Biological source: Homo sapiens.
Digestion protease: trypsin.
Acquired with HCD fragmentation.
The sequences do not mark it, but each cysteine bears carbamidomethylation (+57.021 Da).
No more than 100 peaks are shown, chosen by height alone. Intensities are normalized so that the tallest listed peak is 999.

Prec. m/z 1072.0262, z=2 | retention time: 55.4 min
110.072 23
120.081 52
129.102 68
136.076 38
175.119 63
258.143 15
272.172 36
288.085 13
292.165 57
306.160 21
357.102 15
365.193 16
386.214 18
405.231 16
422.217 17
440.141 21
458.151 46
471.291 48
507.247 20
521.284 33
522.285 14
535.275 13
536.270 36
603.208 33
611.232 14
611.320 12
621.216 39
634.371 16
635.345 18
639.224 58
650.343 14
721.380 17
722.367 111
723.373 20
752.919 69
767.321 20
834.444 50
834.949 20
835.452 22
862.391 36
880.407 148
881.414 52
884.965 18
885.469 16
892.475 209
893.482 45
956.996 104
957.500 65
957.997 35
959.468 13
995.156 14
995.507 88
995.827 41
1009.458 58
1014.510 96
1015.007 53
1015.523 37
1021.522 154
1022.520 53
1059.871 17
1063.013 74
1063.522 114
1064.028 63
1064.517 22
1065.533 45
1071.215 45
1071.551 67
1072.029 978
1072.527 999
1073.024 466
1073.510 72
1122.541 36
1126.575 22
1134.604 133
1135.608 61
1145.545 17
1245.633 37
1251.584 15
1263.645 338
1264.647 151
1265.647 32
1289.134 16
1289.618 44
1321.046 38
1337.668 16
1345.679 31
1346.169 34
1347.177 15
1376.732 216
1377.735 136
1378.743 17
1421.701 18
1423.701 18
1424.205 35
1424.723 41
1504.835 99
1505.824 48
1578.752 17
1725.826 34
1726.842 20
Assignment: DDGSTYKIELEGISVMVMR [confident, 99%]
Modified residues: none
Molecular formula: C91H151N23O32S2
Calculated mass: 2142.0337 Da
Error: +1.9 ppm
Matched intensity: 81%
Protein: Gigaxonin (GAN, Q9H2C0)
Measured neutral mass: 2142.038 Da
Order not fixed by the main ion series: G12-I13
Fragment assignments: parent^2+i at 1072.527; parent^2 at 1072.029; parent^2+2i at 1073.024; y11 at 1263.645; y12 at 1376.732; y8 at 892.475; y9 at 1021.522; y11+i at 1264.647; b8 at 880.407; y12+i at 1377.735; y10 at 1134.604; parent-17^2 at 1063.522; y6 at 722.367; y17^2 at 956.996; y13 at 1504.835; y18^2 at 1014.510; parent-18^2 at 1063.013; y13^2 at 752.919; y17^2+i at 957.500; parent-17^2+i at 1064.028; y1 at 175.119; y10+i at 1135.608; b9 at 1009.458; b6 at 639.224; int YK at 292.165; y9+i at 1022.520; y18^2+i at 1015.007; b8+i at 881.414; y14^2 at 834.444; b5-18 at 458.151; y8+i at 893.482; b6-18 at 621.216; imm. Y at 136.076; y11-18 at 1245.633; y4 at 536.270; b10 at 1122.541; b8-18 at 862.391; y17^2+2i at 957.997; y11+2i at 1265.647; y14^2+2i at 835.452; y2 at 306.160; b7 at 767.321; y14^2+i at 834.949; y6+i at 723.373; y15^2 at 884.965; y5 at 635.345; b13 at 1421.701; y12+2i at 1378.743; y3 at 405.231; y15^2+i at 885.469; b4-18 at 357.102; b11 at 1251.584; int GIS at 258.143; a6 at 611.232; b3 at 288.085